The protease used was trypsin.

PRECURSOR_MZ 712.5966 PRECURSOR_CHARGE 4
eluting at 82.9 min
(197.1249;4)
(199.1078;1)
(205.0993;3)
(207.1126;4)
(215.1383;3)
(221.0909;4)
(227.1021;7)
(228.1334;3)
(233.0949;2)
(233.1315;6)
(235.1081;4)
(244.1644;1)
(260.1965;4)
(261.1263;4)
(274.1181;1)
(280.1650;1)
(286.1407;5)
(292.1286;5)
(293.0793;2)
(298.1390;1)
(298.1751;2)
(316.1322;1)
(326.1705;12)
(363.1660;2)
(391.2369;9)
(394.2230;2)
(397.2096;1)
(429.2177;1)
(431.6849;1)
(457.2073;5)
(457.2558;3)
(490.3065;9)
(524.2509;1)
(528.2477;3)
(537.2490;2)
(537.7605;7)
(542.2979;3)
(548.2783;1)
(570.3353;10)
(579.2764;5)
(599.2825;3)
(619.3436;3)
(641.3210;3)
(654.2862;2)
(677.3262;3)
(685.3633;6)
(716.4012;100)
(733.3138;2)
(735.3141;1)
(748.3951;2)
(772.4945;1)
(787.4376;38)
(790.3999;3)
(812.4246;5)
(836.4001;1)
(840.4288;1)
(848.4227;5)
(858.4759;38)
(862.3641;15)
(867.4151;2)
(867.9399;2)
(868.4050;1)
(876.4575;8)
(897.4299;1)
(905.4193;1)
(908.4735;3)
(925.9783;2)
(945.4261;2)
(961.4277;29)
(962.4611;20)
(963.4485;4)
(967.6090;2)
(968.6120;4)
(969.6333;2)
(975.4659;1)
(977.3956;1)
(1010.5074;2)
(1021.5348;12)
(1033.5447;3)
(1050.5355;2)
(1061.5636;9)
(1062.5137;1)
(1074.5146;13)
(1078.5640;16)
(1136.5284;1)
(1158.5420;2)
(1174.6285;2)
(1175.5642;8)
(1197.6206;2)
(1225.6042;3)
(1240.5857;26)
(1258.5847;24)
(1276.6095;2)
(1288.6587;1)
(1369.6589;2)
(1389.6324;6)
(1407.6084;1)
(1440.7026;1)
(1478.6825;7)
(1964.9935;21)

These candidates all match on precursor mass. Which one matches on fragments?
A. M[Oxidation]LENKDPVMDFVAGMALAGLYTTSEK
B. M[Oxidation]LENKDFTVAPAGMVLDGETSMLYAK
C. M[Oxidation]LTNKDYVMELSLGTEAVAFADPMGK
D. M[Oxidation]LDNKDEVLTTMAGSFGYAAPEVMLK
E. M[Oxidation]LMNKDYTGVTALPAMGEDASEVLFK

M[Oxidation]LDNKDEVLTTMAGSFGYAAPEVMLK, option D.

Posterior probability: 0.99
Peak identities: {"int. PE-CO": 199.1078, "int. TM-CO": 205.0993, "int. SF-CO": 207.1126, "int. LT": 215.1383, "int. GY": 221.0909, "int. PE": 227.1021, "int. TM": 233.0949, "a2": 233.1315, "int. SF": 235.1081, "y2": 260.1965, "b2": 261.1263, "int. GSF-H2O": 274.1181, "int. GSF": 292.1286, "int. APE": 298.1390, "int. PEV": 326.1705, "int. AGSF": 363.1660, "y3": 391.2369, "y7++": 394.2230, "int. APEV": 397.2096, "b7++": 431.6849, "y4": 490.3065, "b9++": 537.7605, "b10-H2O++": 579.2764, "y5": 619.3436, "y6": 716.4012, "b6": 733.3138, "y7": 787.4376, "y8": 858.4759, "b7": 862.3641, "b8-CH4SO": 897.4299, "b8": 961.4277, "y9": 1021.5348, "b9": 1074.5146, "y10": 1078.5640, "b10-NH3": 1158.5420, "b10": 1175.5642, "b11-H2O": 1258.5847, "b11": 1276.6095, "b12-H2O": 1389.6324, "y14": 1440.7026, "b13": 1478.6825}